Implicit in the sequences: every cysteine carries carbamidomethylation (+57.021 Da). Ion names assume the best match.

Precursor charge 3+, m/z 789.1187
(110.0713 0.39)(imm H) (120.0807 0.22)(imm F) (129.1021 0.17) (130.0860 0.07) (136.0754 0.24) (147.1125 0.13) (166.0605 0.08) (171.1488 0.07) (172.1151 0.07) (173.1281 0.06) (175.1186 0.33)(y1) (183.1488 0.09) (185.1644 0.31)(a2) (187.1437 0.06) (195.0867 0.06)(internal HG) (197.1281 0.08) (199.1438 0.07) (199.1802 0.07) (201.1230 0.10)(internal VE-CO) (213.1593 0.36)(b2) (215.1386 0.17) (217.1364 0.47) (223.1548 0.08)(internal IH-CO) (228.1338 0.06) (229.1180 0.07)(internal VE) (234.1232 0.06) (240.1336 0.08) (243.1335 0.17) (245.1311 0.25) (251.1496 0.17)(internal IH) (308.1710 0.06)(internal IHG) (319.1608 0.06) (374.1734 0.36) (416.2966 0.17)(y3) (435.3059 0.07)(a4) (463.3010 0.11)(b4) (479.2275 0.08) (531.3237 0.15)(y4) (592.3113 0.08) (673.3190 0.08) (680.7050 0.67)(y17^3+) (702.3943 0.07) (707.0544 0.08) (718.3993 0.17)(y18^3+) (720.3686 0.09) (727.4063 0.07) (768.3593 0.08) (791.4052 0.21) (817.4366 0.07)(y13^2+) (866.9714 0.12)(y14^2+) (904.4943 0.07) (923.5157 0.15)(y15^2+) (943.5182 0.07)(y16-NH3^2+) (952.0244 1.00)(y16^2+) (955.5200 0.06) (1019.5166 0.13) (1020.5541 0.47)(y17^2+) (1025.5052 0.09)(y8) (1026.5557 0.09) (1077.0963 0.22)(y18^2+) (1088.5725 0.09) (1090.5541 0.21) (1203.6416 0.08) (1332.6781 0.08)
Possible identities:
* LVIHGLVERPLIFTMDDLKR: 99%
PTMs: none; Molecular formula: C108H181N29O28S; Error: -0.4 ppm; Intensity explained: 55%; Backbone bonds with an ion: 10 of 19; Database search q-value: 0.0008; Precursor neutral mass: 2364.334 Da

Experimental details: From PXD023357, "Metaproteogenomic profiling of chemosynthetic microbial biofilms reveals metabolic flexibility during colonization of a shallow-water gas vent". Conditions of this sample: organism: microbial mat metagenome (Epsilon- and Gammaproteobacteria); material: filamentous microbial biofilm; setting: shallow-water marine gas vent, about 3 m depth; extract: total protein, Laemmli buffer and urea, in-gel trypsin digest; method: label-free nanoLC-MS/MS, C18, Q Exactive HF, data-dependent acquisition. Digestion protease: trypsin.